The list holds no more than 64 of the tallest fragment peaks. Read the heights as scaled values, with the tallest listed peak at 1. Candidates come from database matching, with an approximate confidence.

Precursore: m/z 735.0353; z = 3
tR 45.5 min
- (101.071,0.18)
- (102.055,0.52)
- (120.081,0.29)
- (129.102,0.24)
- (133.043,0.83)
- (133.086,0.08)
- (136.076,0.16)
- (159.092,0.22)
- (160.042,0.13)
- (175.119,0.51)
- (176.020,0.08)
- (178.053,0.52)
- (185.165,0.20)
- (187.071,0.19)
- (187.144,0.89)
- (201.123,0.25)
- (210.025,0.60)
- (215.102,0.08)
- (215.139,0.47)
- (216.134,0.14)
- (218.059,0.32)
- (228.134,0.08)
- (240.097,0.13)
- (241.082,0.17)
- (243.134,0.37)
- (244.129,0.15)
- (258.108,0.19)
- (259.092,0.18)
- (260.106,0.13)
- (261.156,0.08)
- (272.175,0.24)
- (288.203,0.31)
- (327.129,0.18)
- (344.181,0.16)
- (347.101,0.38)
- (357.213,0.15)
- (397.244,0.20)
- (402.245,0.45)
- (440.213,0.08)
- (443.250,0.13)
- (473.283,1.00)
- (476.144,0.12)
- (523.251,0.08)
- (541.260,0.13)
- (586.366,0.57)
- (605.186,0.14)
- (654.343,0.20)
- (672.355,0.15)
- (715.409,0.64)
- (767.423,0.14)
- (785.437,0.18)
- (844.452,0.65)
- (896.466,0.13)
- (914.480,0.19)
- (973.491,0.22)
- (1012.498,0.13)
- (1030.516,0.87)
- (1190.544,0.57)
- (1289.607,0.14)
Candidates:
1. TIEQSLLEVC[Carbamidomethyl]GEEELANLR (0.99)
Mass error: +0.1 ppm
Intensity explained: 76%
Bonds covered: 15 of 18
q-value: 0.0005
Order not shown by the fragments: T1-I2, Q4-L6
Matched peaks: 175.119 y1+ +R, 288.203 y2+ +L, 402.245 y3+ +N, 473.283 y4+ +A, 586.366 y5+ +L, 715.409 y6+ +E, 844.452 y7+ +E, 973.491 y8+ +E, 1030.516 y9+ +G, 1190.544 y10+ +C[Carbamidomethyl], 1289.607 y11+ +V, 215.139 b2+ +TI, 344.181 b3+ +E, 672.355 b6+ +QSL, 785.437 b7+ +L, 914.480 b8+ +E, 1012.498 y9-H2O+, 541.260 b5-H2O+, 654.343 b6-H2O+, 767.423 b7-H2O+, 896.466 b8-H2O+, 187.144 a2+, 187.071 internal GE, 201.123 internal SL, 218.059 internal C[Carbamidomethyl]G, 228.134 internal NL, 240.097 internal EQ-H2O, 241.082 internal EE-H2O, 243.134 internal IE, 258.108 internal EQ, 259.092 internal EE, 260.106 internal VC[Carbamidomethyl], 347.101 internal C[Carbamidomethyl]GE, 443.250 internal SLLE, 476.144 internal C[Carbamidomethyl]GEE, 101.071 immonium Q, 102.055 immonium E, 133.043 immonium C(cam)

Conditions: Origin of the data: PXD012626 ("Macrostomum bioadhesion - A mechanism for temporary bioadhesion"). Organism: Macrostomum lignano. Sample details: strain: DV1; material: adhesive footprints. The proteins underwent trypsin digestion. Instrument: Q Exactive; fragmentation: HCD.